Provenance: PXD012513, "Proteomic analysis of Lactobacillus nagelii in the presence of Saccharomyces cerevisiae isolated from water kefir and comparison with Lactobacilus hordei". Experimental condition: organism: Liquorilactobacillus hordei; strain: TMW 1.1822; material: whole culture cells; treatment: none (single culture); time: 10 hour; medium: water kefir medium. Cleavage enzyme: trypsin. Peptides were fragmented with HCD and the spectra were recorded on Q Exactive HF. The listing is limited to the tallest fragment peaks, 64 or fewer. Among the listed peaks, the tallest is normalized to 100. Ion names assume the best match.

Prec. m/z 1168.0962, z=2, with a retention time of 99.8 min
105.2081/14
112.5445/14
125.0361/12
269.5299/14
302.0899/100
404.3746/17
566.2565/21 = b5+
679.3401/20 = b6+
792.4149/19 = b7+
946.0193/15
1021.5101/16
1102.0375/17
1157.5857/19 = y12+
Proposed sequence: DIEHAILASDLGISPANDGSAIR
Match probability: 60%
Runners-up: other [40%]
Neutral mass: 2334.178 Da